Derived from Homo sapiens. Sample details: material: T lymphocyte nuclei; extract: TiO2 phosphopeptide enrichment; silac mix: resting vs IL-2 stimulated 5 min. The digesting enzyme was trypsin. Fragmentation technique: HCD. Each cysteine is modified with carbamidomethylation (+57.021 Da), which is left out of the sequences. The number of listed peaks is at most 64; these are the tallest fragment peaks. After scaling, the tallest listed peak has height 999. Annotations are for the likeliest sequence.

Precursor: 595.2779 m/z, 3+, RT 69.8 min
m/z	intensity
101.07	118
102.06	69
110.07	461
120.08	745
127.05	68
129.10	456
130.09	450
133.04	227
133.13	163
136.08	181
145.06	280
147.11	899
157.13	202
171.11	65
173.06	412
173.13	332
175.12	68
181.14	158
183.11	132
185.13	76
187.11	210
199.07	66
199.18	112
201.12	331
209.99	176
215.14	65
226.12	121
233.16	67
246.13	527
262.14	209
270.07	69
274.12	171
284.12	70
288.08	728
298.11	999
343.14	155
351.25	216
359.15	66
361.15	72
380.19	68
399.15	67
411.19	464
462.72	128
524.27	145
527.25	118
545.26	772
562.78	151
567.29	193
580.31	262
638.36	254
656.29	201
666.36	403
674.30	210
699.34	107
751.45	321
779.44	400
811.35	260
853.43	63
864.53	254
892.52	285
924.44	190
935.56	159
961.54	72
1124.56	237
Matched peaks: 147.11 -> y1 +K | 262.14 -> y2 +D | 545.26 -> y5 +PGE | 674.30 -> y6 +E | 811.35 -> y7 +H | 924.44 -> y8 +L | 462.72 -> y8²⁺ | 1124.56 -> y10 +SI | 562.78 -> y10²⁺ | 699.34 -> y12²⁺ +CI | 173.06 -> b2 +N[+0.9840]G | 288.08 -> b3 +D | 129.10 -> y1-H2O | 130.09 -> y1-NH3 | 527.25 -> y5-H2O | 656.29 -> y6-H2O | 270.07 -> b3-H2O | 145.06 -> a2 | 284.12 -> int(EPG) | 343.14 -> int(CIS-H2O) | 361.15 -> int(CIS) | 380.19 -> int(LHE) | 399.15 -> int(PGED) | 102.06 -> imm. E | 110.07 -> imm. H | 133.04 -> imm. C(cam)
First choice: N[+0.9840]GDVCISILHEPGEDK 0.99
Modifications: deamidation on N1
Calculated monoisotopic mass: 1782.8094 Da
Precursor error: +1.4 ppm
Intensity explained: 45%
Cleavages seen: 10 of 15
Source protein: Ubiquitin-conjugating enzyme E2 G1 (UBE2G1, P62253)
Position in protein: 86-101
Taxon: Homo sapiens
Neutral mass: 1782.812 Da
Residues the ladder does not order: N1-G2, C5-I6, S7-I8, P12-E14